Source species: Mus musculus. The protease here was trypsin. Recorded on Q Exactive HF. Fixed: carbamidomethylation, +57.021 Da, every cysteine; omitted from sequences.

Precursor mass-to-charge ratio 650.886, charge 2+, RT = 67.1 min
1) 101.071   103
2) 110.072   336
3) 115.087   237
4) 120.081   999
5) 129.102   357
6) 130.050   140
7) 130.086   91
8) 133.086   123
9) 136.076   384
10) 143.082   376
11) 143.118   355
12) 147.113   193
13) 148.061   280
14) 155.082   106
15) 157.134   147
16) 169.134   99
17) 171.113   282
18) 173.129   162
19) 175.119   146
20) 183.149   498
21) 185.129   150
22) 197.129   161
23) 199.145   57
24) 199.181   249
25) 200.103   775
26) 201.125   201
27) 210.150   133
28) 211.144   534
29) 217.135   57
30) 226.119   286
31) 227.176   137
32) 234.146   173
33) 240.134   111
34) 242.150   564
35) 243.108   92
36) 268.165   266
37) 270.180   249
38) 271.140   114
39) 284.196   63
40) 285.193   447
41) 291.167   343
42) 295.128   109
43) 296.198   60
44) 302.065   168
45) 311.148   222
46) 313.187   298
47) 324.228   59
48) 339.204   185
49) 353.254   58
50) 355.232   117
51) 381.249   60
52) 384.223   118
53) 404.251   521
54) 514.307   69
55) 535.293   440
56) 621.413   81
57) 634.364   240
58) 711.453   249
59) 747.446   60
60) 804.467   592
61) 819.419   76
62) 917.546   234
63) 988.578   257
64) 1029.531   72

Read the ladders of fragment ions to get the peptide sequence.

Charge 2+ and m/z 650.886 put the neutral mass of the precursor at 1299.757 Da.

Starting from water plus a proton (19.018), the y series reads from the C-terminus:
y1 147.113: +128.095 = K
y2 234.146: +87.033 = S
y3 291.167: +57.021 = G
y4 404.251: +113.084 = L/I
y5 535.293: +131.042 = M
y6 634.364: +99.071 = V
y7 747.446: +113.082 = L/I
y8 804.467: +57.021 = G
y9 917.546: +113.079 = L/I
y10 988.578: +71.032 = A
From the final y ion to the whole peptide (MH+): 312.19 = a gap consistent with R + R

b ions read from the N-terminal end; the starting point is a proton (1.007):
b2 143.082: +142.075 = a gap consistent with A + A
b3 200.103: +57.021 = G
b4 313.187: +113.084 = L/I
b5 384.223: +71.036 = A

Combined: <142.075>GLALGLVMLGSK. These steps give only the mass of each gap. Mass does not tell L from I, so L stands for either.

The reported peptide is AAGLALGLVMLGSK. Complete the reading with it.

142.075: AA, 142.074 by calculation
Its calculated mass is 1299.758 Da, and the precursor gives 1299.757.

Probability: 0.99
Ion assignments: {"a2": 115.087, "y1-H2O": 129.102, "y1-NH3": 130.086, "b2": 143.082, "y1": 147.113, "b3": 200.103, "y2": 234.146, "internal-AGL": 242.150, "internal-GLV": 270.180, "internal-LGL": 284.196, "a4": 285.193, "y3": 291.167, "b4": 313.187, "internal-GLAL": 355.232, "b5": 384.223, "y4": 404.251, "y5": 535.293, "y6": 634.364, "y7": 747.446, "y8": 804.467, "y9": 917.546, "y10": 988.578}